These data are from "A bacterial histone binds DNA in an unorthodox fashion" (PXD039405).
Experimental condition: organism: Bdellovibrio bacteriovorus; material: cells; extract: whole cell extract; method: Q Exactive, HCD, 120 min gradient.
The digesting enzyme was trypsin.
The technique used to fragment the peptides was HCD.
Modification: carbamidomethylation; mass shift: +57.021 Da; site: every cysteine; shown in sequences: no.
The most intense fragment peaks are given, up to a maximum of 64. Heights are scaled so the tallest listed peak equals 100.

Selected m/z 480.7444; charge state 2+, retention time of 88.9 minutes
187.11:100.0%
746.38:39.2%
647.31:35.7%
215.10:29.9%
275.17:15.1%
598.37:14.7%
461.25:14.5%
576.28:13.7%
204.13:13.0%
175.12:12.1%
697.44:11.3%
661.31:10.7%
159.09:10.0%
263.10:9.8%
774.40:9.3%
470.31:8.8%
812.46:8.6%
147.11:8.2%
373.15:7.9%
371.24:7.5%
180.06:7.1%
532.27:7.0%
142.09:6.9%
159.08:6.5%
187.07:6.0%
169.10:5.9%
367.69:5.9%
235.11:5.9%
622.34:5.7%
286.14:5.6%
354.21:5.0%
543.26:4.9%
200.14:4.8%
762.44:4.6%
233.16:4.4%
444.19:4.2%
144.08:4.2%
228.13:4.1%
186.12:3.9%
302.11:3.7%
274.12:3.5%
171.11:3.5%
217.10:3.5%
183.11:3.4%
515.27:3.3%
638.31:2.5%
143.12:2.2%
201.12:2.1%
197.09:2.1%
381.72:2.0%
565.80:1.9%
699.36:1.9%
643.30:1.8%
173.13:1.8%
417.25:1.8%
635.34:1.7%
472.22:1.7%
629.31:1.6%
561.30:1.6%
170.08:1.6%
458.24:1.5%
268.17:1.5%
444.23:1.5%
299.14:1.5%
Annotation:
147.11,y1 +K
204.13,y2 +G
275.17,y3 +A
461.25,y4 +W
576.28,y5 +D
647.31,y6 +A
746.38,y7 +V
215.10,b2 +DV
186.12,y2-H2O
629.31,y6-H2O
197.09,b2-H2O
187.11,a2
143.12,internal-VA-CO
159.08,internal-AD-CO
171.11,internal-VA
187.07,internal-AD
274.12,internal-DW-CO
286.14,internal-VAD
302.11,internal-DW
373.15,internal-ADW
444.19,internal-ADWA
159.09,imm W
Top candidate: DVVADWAGK
Chance of being right: 0.99
Runners-up: nothing close
Mods: none; Elemental formula: C43H65N11O14; Calculated monoisotopic mass: 959.4712 Da; Mass error: +3.1 ppm; Matched intensity: 61%; Bond coverage: 7 of 8; Measured neutral mass: 959.474 Da; Order taken from the database: D1-V2
Probably co-isolated: FDVQVPVR (2+), giving y1 175.12, b2 263.10, y3 371.24, y4 470.31, y5 598.37, y6 697.44, y7 812.46